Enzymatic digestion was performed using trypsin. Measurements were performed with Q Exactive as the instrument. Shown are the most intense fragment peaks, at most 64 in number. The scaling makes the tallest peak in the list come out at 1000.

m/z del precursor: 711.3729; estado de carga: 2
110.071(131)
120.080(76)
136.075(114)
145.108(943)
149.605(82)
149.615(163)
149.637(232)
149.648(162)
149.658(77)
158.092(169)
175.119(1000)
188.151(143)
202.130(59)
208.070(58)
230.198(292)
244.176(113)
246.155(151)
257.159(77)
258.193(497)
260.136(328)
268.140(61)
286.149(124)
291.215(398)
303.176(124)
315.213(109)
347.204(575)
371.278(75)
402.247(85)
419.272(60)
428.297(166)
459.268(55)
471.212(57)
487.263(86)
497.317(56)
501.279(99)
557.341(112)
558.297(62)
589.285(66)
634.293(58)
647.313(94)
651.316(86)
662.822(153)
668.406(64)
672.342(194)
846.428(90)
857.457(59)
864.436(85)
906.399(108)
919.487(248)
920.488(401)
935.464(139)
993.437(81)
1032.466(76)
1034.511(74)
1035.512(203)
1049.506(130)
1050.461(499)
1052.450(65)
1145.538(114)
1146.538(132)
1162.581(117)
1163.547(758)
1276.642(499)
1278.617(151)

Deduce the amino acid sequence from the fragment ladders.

For the precursor at m/z 711.3729 in charge state 2+, the neutral mass is 1420.731 Da.

y ions: C-terminus first, starting mass water plus a proton (19.018):
y1 175.119: +156.101 = R
y2 303.176: +128.057 = Q
y 651.316: +348.140 = an unread stretch
y 864.436: +213.120 = a gap that could be G + R, or N + V
y 935.464: +71.028 = A
y 1049.506: +114.042 = N
y 1162.581: +113.075 = L/I
Difference between MH+ and the last y ion: 259.16 = D with the terminal +144.10

b fragments, read from the N-terminus, starting with one proton (1.007):
b1 260.136: +259.129 = D with the terminal +144.10
b3 487.263: +227.127 = a gap that could be A + R, or L/I + N, or Q + V
b4 558.297: +71.034 = A
b5 672.342: +114.045 = N

Joining the ladders at b 672.342 and y 651.316: 99.09 = V

So far the sequence reads (itraq4)-DLNANV(348.140 Da)QR, with masses in place of the unread parts. Mass does not tell L from I, so L stands for either.

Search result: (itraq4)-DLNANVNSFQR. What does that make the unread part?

The gap of 348.140 is NSF, calculated 348.143.
Whole peptide: calculated 1420.718 Da, measured 1420.731.

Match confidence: 0.90
Interpreted peaks: {"F immonium": 120.08, "tag ion": 145.11, "y1-NH3": 158.09, "y1": 175.12, "b1": 260.14, "y2-NH3": 286.15, "y2": 303.18, "a3": 459.27, "b3": 487.26, "b4": 558.30, "y5-NH3": 634.29, "y5": 651.32, "b5": 672.34, "y7-H2O": 846.43, "y7": 864.44, "y8": 935.46, "y9-NH3": 1032.47, "y9": 1049.51, "y10": 1162.58}
Likely interfering peptide: (itraq4)-IIGSGC(cam)NLDTAR (2+), giving y2 246.16, y3 347.20, b2 371.28, b3 428.30, y8 906.40, y9 993.44, y10 1050.46, y11 1163.55